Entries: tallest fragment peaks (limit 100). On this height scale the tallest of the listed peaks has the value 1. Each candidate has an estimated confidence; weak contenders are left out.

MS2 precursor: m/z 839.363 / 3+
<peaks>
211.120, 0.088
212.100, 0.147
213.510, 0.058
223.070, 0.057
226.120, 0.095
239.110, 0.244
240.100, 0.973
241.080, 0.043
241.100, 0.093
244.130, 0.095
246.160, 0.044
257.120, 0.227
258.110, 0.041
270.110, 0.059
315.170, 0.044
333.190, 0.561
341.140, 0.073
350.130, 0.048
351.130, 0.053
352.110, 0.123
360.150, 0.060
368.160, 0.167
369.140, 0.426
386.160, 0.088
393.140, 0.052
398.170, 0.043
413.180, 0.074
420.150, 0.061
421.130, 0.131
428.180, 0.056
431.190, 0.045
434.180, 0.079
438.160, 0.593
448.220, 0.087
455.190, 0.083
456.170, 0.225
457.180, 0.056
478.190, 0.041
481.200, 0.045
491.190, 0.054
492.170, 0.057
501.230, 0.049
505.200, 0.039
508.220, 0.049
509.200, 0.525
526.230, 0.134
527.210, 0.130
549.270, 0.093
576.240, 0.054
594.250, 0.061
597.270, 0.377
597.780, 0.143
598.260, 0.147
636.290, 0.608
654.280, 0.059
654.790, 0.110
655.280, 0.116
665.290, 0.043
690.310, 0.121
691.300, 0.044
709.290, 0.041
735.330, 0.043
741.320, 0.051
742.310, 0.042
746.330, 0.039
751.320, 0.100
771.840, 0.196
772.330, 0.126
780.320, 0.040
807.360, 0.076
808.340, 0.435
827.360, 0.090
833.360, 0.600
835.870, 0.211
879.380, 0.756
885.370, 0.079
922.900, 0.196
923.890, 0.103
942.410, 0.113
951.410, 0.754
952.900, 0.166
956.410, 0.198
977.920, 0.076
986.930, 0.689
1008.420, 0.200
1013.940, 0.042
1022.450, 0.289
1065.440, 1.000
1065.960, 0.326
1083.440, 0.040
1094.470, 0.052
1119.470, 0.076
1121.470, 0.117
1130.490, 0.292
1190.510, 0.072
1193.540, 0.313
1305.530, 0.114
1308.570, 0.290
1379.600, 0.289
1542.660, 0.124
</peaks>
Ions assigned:
y2 +AR: 246.160
y3 +S: 333.190
y4 +D: 448.220
y5 +T: 549.270
y6 +S: 636.290
y7 +D: 751.320
y8 +G: 808.340
y9 +A: 879.380
y10 +E: 1008.420
y11 +G: 1065.440
y12 +K: 1193.540
y12++: 597.270
y13 +D: 1308.570
y13++: 654.790
y14 +A: 1379.600
y14++: 690.310
y15 +Y: 1542.660
y15++: 771.840
y16++ +A: 807.360
y17++ +G: 835.870
y19++ +SS: 922.900
y20++ +G: 951.410
y21++ +A: 986.930
y22++ +A: 1022.450
y23++ +S: 1065.960
y24++ +E: 1130.490
b2 +QQ: 257.120
b3 +E: 386.160
y4-NH3: 431.190
y17-NH3++: 827.360
y20-H2O++: 942.410
y21-H2O++: 977.920
y22-NH3++: 1013.940
y24-H2O++: 1121.470
b2-H2O: 239.110
b2-NH3: 240.100
b3-H2O: 368.160
b3-NH3: 369.140
b4-H2O: 455.190
b4-NH3: 456.170
b5-H2O: 526.230
b5-NH3: 527.210
b7-H2O: 654.280
b7-NH3: 655.280
b8-H2O: 741.320
b8-NH3: 742.310
b10-H2O: 885.370
b11-H2O: 956.410
b12-H2O: 1119.470
b13-H2O: 1190.510
b14-H2O: 1305.530
b16-NH3++: 746.330
b23-H2O++: 1083.440
parent-H2O+++: 833.360
DK internal: 244.130
QE internal: 258.110
Candidate sequences: {"QQESAAGSSGAYADKGEAGDSTDSAR": "99%"}
Formula: C98H154N32O46 | Theoretical neutral mass: 2515.0695 Da | Bonds covered: 22 of 25 | Protein match: Epiplakin 1 (Eppk1, A0A8I6AHY5) | Taxon: Rattus norvegicus | Residues the ladder does not order: A25-R26

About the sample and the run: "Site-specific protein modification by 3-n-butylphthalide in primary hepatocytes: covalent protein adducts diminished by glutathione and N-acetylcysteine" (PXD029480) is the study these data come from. The sample was sourced from Rattus norvegicus. The study compares the hepatotoxicity of 3-n-butylphthalide and its major metabolites in primary human and rat hepatocytes, and maps covalent protein adducts formed by the reactive metabolite 3-OH-NBP. It also tests whether glutathione or N-acetylcysteine reduces these adducts. The single deposited run appears to be a control sample from rat hepatocytes. Digestion protease: trypsin. Source instrument: Q Exactive HF-X.